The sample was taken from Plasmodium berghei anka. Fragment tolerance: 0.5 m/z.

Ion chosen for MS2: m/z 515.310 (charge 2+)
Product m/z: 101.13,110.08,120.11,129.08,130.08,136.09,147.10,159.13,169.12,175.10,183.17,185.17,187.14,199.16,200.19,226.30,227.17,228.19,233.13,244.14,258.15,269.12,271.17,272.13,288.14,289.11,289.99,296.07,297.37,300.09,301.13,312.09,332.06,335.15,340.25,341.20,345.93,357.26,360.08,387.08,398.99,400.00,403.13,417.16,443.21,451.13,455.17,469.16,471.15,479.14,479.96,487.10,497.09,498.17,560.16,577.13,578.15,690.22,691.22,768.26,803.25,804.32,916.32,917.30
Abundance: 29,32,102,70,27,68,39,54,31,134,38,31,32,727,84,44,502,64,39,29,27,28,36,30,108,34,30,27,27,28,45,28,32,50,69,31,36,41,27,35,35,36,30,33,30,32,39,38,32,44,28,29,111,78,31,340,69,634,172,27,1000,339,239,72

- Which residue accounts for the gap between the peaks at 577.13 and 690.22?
  Observed 113.09, residue mass 113.08, matched to leucine or isoleucine (L/I).

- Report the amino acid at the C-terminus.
  That is arginine (R).

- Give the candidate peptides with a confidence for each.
  ILIIC(cam)ELR (99%)

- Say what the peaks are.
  [(175.10, "y1"), (199.16, "a2"), (227.17, "b2"), (271.17, "y2-NH3"), (288.14, "y2"), (312.09, "a3"), (340.25, "b3"), (417.16, "y3"), (560.16, "y4-NH3"), (577.13, "y4"), (578.15, "y4+i"), (690.22, "y5"), (691.22, "y5+i"), (803.25, "y6"), (804.32, "y6+i"), (916.32, "y7"), (917.30, "y7+i")]

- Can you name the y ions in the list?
  y1, y2, y3, y4, y5, y6 and y7.

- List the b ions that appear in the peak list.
  b2 and b3.

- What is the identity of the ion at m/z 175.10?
  m/z 175.10 is due to y1, that is, the last residue (R), charge 1+.